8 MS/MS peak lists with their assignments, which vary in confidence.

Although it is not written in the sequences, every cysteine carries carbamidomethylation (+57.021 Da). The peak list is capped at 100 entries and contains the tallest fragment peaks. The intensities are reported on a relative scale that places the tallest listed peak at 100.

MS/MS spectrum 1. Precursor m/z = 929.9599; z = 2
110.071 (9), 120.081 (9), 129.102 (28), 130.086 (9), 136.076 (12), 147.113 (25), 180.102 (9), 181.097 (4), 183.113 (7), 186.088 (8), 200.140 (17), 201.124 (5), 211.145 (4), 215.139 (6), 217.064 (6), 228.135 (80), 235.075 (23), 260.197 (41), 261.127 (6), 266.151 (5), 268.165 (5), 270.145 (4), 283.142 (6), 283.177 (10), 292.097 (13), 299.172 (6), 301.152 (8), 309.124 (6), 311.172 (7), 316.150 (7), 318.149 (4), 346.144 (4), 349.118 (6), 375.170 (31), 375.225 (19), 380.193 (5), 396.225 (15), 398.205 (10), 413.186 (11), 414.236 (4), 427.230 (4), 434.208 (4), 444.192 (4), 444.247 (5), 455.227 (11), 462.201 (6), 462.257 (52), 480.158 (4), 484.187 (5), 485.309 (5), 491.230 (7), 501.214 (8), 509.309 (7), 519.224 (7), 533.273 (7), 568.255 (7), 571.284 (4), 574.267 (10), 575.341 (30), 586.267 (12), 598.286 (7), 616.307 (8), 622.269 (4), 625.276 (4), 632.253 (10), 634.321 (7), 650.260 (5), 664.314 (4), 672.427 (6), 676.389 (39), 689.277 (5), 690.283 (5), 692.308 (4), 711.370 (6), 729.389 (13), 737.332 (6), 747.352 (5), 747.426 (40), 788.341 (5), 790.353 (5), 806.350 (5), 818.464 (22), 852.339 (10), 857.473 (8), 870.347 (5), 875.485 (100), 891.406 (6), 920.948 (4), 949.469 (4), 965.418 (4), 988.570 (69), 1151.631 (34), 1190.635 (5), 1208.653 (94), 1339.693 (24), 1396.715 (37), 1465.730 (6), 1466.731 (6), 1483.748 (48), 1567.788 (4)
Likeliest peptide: GGLM[Oxidation]SGMGYLGAATISDLK picked at isotope +1
Confidence in the match: 0.99
Ions assigned: 129.102 y1-H2O, 130.086 y1-NH3, 136.076 Y immonium, 147.113 y1, 183.113 int IS-H2O, 200.140 a3, 201.124 int IS, 215.139 int TI, 217.064 int M[Oxidation]S-H2O, 228.135 b3, 235.075 int M[Oxidation]S, 260.197 y2, 261.127 int LM[Oxidation], 292.097 int M[Oxidation]SG, 301.152 int GAAT, 311.172 b4-CH4SO, 316.150 int ISD, 318.149 int GLM[Oxidation], 375.170 b4, 375.225 y3, 398.205 b5-CH4SO, 434.208 a5, 444.192 b5-H2O, 444.247 y4-H2O, 455.227 b6-CH4SO, 462.201 b5, 462.257 y4, 491.230 a6, 501.214 b6-H2O, 519.224 b6, 575.341 y5, 586.267 b7-CH4SO, 622.269 a7, 632.253 b7-H2O, 650.260 b7, 676.389 y6, 689.277 b8-H2O, 690.283 b8-H2O 13C, 747.426 y7, 806.350 b9-CH4SO, 818.464 y8, 852.339 b9-H2O, 857.473 y9-H2O, 870.347 b9, 875.485 y9, 920.948 parent-NH3^2+, 965.418 b10-H2O, 988.570 y10, 1151.631 y11, 1190.635 y12-H2O, 1208.653 y12, 1339.693 y13, 1466.731 y15-NH3

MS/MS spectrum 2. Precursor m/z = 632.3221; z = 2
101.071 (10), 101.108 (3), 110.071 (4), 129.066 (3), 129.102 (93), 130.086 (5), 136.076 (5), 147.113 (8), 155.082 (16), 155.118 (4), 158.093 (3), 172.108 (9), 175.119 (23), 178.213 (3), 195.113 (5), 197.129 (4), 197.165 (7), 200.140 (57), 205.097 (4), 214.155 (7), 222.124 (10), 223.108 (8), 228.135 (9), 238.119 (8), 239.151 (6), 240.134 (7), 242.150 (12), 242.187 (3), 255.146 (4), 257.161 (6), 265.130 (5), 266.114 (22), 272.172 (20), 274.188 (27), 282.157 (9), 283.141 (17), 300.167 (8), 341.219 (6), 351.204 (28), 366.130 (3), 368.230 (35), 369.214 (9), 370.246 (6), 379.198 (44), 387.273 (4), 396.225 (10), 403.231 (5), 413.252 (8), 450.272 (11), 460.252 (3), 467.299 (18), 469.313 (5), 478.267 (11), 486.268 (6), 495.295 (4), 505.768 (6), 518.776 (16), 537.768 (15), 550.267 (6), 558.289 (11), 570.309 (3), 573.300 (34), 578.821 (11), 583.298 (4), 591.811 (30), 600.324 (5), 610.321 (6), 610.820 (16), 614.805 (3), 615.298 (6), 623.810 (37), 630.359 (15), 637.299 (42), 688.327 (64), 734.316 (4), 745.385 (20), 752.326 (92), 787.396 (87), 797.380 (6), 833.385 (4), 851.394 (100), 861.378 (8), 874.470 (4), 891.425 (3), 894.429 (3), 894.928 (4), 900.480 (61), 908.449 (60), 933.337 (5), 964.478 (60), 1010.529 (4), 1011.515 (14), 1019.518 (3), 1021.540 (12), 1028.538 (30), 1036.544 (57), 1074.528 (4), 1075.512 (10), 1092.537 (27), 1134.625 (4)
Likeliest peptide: no peptide assigned

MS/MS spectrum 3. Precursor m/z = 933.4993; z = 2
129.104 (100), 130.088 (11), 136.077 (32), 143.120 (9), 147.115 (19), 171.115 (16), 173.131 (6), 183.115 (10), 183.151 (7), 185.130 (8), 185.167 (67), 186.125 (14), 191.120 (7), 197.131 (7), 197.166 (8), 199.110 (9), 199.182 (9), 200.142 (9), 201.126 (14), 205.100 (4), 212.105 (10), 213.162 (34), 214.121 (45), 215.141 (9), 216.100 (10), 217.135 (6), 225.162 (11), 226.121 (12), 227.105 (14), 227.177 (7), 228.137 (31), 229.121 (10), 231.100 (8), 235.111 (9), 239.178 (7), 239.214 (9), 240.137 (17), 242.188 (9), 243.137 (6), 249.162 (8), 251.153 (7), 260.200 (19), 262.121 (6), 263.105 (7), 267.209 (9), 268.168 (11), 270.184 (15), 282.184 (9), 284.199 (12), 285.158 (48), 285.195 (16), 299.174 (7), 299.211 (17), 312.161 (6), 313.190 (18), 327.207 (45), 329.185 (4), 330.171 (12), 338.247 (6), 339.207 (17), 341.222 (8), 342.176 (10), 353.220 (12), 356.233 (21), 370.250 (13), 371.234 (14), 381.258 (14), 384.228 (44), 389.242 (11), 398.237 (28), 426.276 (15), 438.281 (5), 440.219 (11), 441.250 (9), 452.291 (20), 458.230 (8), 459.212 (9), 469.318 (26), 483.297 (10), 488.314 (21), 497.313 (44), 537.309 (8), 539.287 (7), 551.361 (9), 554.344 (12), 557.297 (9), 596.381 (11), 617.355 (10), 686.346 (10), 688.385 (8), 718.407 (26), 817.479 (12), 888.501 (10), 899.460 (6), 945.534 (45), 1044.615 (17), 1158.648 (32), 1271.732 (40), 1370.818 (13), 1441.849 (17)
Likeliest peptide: unidentified

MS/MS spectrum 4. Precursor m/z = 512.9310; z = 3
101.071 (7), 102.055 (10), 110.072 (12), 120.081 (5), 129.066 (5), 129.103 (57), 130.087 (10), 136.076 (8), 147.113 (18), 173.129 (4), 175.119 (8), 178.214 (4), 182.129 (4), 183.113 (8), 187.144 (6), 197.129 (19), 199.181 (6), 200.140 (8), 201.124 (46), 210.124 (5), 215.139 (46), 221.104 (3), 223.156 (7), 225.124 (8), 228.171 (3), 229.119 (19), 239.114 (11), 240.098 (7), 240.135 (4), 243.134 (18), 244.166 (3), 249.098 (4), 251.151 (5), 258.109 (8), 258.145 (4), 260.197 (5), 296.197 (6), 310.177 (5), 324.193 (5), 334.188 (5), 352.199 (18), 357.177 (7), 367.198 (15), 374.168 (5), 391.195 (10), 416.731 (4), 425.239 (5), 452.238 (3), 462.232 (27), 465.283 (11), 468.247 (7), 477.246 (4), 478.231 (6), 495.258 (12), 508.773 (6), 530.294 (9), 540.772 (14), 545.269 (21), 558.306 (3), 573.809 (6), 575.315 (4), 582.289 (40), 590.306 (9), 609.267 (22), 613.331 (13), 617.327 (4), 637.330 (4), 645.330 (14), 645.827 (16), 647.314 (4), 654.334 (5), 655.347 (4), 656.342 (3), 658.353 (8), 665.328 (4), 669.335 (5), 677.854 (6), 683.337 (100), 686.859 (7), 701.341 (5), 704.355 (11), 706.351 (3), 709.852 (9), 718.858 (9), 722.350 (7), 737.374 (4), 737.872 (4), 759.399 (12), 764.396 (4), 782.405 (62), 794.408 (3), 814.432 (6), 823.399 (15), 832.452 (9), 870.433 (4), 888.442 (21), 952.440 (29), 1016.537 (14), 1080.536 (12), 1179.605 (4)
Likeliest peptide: VEQVKETLM[Oxidation]ASER picked at isotope +1
Confidence in the match: 0.99
Ions assigned: 101.071 Q immonium, 102.055 E immonium, 175.119 y1, 201.124 a2, 229.119 b2, 357.177 b3, 374.168 y3-NH3, 391.195 y3, 462.232 y4, 508.773 y9-CH4SO^2+, 540.772 y9^2+, 545.269 y5-CH4SO, 558.306 y10-CH4SO^2+, 590.306 y10^2+, 609.267 y5, 645.330 y11-H2O^2+, 645.827 y11-NH3^2+, 654.334 y11^2+, 658.353 y6-CH4SO, 686.859 y12-CH4SO^2+, 709.852 y12-H2O^2+, 718.858 y12^2+, 722.350 y6, 759.399 y7-CH4SO, 814.432 b7, 823.399 y7, 888.442 y8-CH4SO, 952.440 y8, 1016.537 y9-CH4SO, 1080.536 y9, 1179.605 y10

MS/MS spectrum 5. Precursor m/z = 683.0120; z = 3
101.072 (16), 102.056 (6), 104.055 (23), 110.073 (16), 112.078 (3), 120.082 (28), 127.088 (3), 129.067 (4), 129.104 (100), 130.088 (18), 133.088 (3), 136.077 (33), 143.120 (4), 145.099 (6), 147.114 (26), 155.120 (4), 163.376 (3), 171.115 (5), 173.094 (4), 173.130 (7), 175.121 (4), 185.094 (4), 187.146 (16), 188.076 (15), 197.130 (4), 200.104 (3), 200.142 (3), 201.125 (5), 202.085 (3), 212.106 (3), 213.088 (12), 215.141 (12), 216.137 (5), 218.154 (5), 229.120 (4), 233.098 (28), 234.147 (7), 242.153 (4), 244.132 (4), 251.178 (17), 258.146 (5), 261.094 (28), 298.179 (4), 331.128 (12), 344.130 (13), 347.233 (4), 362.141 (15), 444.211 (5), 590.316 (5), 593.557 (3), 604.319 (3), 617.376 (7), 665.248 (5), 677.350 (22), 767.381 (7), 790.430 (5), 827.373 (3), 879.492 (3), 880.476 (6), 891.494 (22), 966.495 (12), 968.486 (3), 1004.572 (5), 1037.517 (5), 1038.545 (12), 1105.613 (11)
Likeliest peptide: no confident match

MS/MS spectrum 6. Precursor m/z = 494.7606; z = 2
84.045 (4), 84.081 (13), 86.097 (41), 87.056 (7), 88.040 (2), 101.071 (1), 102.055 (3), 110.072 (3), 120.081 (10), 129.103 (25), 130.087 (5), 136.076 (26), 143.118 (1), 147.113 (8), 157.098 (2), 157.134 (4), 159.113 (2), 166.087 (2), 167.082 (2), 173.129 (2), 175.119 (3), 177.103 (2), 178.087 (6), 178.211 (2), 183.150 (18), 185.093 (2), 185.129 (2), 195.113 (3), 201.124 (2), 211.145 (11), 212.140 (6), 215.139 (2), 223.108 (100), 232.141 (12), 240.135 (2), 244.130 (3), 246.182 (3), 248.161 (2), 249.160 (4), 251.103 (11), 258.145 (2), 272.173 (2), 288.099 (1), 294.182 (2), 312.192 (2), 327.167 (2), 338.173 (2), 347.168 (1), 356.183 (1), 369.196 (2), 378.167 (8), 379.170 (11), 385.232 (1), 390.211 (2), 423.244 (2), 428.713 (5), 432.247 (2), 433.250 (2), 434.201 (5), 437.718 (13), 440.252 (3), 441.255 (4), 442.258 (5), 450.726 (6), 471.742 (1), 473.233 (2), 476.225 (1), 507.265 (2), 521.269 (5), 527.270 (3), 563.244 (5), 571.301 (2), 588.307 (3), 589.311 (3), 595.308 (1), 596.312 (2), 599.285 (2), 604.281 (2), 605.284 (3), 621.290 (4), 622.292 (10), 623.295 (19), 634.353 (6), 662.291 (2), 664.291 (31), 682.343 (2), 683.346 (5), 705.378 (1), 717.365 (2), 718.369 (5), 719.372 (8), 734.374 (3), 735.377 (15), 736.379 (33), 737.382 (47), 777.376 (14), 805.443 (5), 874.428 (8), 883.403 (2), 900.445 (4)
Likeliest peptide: IPITESN[Deamidated]GR picked at isotope +1
Confidence in the match: 0.99
Ions assigned: 84.045 E-H2O immonium, 86.097 L/I immonium, 102.055 E immonium, 175.119 y1, 183.150 a2, 211.145 b2, 232.141 y2, 294.182 int PIT-H2O, 312.192 int PIT, 347.168 y3, 428.713 y8-H2O^2+, 434.201 y4, 437.718 y8^2+, 563.244 y5, 664.291 y6, 777.376 y7, 874.428 y8

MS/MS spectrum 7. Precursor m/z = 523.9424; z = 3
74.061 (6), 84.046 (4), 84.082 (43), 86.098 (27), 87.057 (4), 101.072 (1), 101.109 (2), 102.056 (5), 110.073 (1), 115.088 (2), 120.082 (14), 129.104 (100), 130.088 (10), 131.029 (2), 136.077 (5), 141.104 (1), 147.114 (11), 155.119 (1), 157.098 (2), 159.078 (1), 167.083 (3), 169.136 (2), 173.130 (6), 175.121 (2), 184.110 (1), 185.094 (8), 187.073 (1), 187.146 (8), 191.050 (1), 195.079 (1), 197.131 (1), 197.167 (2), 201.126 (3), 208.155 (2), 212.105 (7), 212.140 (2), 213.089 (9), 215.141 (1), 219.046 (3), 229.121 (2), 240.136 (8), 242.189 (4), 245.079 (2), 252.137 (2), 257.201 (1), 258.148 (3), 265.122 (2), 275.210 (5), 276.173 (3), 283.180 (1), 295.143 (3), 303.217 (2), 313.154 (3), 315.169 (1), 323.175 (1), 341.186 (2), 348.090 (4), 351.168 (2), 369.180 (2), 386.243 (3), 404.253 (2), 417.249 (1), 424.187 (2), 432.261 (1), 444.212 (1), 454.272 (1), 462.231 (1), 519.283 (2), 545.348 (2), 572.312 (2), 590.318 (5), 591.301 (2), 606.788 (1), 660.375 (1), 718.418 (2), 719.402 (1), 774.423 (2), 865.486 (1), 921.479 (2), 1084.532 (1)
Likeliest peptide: no reliable match

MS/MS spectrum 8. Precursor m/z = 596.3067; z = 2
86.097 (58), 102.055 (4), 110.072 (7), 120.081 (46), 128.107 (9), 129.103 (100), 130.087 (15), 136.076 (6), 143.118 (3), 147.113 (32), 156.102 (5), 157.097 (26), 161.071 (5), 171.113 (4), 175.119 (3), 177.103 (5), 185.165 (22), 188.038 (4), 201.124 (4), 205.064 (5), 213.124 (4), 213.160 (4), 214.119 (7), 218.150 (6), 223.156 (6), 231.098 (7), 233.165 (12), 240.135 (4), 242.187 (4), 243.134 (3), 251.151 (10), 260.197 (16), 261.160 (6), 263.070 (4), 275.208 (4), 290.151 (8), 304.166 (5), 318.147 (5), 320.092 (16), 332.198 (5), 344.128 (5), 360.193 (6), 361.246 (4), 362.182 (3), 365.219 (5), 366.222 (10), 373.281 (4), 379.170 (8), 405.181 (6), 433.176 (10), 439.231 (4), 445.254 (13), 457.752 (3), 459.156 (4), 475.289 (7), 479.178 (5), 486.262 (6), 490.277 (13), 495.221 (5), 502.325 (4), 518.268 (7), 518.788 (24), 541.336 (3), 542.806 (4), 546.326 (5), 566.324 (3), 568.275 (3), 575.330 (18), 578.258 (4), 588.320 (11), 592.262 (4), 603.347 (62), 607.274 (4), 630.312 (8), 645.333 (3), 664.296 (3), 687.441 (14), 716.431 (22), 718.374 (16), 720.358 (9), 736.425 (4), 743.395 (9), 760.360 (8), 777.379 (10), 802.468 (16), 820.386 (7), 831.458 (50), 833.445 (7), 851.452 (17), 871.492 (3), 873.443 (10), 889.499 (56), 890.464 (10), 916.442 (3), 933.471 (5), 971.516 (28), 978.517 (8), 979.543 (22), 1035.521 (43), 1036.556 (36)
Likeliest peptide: [Acetyl]-IGM[Oxidation]DIGANTLK picked at isotope +1
Confidence in the match: 0.90
Ions assigned: 86.097 L/I immonium, 128.107 a1, 129.103 y1-H2O, 130.087 y1-NH3, 147.113 y1, 156.102 b1, 213.124 b2, 242.187 y2-H2O, 260.197 y2, 320.092 int GM[Oxidation]D, 361.246 y3, 433.176 int GM[Oxidation]DI, 475.289 y4, 546.326 y5, 603.347 y6, 716.431 y7, 831.458 y8, 971.516 y10-CH4SO, 1035.521 y10

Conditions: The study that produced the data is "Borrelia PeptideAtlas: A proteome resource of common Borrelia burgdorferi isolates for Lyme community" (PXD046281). The sample derives from Borreliella burgdorferi.